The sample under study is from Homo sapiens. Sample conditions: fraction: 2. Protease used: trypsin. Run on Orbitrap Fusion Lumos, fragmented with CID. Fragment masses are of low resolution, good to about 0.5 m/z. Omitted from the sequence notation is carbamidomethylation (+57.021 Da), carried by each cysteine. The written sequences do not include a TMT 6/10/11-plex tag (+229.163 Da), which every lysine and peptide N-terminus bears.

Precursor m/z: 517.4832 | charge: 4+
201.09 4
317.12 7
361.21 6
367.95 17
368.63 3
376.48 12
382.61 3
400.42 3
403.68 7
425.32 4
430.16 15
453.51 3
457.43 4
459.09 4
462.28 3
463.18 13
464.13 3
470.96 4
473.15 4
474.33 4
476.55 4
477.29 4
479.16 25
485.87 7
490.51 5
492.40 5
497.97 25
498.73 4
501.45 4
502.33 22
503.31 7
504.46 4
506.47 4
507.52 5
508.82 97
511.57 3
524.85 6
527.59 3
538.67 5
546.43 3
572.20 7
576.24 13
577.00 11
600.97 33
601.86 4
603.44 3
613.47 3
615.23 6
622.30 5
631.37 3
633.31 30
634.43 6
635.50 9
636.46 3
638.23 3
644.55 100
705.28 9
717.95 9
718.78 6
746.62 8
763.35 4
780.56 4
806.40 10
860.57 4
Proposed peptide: MTNGFSGADLTEICQR with a calcium ion in place of two protons (+37.947 Da) (unlocalised) (prob. 0.90)
Protein's organism: Homo sapiens; Measured neutral mass: 2065.904 Da
Annotation: 463.18 y(3) | 705.28 y(5) | 806.40 y(6) | 572.20 y(9)++ | 600.97 y(10)++ | 644.55 y(11)++ | 717.95 y(12)++ | 361.21 b(1) | 462.28 b(2) | 633.31 b(4) | 615.23 b(4)-H2O | 763.35 b(5)-NH3 | 576.24 y(4) or b(3) | 464.13 y(3) M+1 | 634.43 b(4) M+1